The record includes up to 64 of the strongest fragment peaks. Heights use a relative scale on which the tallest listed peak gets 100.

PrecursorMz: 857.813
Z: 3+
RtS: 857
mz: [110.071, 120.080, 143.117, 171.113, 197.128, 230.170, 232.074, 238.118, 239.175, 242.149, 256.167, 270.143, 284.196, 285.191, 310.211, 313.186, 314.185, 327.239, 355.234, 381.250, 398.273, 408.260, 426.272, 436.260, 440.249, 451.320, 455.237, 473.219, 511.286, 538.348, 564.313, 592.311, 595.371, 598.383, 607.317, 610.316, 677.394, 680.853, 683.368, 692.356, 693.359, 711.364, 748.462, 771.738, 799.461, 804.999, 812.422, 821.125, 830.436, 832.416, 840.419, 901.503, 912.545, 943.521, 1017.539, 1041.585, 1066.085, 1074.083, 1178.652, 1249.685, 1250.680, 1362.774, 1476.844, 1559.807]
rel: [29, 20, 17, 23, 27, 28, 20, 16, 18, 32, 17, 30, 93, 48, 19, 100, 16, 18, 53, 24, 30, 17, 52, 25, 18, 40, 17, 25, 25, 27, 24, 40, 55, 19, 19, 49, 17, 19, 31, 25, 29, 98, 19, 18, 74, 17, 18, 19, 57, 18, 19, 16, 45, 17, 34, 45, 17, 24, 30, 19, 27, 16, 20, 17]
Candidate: GLIAAIC[Carbamidomethyl]AGPTALLAHEIGFGSK[TMTpro] [0.99]
Modifications: carbamidomethylation on C7 and a TMTpro tag on K23; Molecular formula: C110[13C]7H192N28[15N]2O32S; Calculated monoisotopic mass: 2570.4215 Da; Explained intensity: 46%; Cleavages seen: 14 of 22
Fragment annotation: 284.196 [b3], 799.461 [y5], 830.436 [b17++], 595.371 [y3], 355.234 [b4], 426.272 [b5], 912.545 [y6], 1041.585 [y7], 451.320 [y1], 1017.539 [b21++], 398.273 [a5], 1178.652 [y8], 270.143 [PTA internal], 110.071 [Imm-H], 538.348 [y2], 1250.680 [y9 M+1], 171.113 [b2], 120.080 [Imm-F], 1249.685 [y9], 327.239 [a4], 256.167 [IAA internal], 143.117 [a2], 408.260 [b5-H2O], 1362.774 [y10], 901.503 [y15++]

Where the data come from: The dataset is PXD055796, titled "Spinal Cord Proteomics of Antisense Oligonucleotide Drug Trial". The sample was taken from Homo sapiens. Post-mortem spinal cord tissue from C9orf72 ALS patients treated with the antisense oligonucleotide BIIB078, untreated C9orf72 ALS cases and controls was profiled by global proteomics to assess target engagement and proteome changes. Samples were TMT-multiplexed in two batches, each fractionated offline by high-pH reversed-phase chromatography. Recorded for this sample: run type: fraction series; material: spinal cord tissue; extract: high-pH reversed-phase peptide fraction; fraction: 23. The peptides come from proteins digested with trypsin. Instrument: Orbitrap Astral; fragmentation: HCD.